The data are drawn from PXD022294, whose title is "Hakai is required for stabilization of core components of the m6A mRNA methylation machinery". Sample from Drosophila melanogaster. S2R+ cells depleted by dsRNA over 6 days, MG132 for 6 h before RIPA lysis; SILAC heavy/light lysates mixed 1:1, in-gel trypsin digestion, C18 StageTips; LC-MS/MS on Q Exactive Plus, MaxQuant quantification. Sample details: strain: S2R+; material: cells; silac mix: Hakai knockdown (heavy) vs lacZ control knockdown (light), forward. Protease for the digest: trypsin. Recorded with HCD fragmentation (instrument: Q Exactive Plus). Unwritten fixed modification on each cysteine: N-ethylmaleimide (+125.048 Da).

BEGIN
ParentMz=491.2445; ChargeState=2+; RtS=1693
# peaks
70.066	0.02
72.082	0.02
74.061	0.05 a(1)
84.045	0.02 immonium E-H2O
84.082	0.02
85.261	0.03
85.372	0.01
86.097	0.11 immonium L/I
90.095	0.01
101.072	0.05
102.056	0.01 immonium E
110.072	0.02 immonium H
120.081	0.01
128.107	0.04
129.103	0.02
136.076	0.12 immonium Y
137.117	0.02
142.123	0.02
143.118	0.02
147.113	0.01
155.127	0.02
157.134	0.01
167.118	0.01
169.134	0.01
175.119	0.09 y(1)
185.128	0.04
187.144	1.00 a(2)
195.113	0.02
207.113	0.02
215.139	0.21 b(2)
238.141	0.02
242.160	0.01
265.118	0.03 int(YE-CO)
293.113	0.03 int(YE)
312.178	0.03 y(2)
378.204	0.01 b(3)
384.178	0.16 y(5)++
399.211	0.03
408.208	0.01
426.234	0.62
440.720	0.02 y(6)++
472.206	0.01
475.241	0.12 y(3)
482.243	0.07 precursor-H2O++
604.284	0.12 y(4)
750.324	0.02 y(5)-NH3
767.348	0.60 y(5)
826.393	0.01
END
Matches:
#1 TIYEYHR (very high)
Modifications: none; Formula: C45H64N12O13; Calculated mass: 980.4716 Da; Precursor error: +2.9 ppm; Matched intensity: 71%; Backbone bonds with an ion: 6 of 6; Neutral mass: 980.474 Da; Stretches of unproven order: none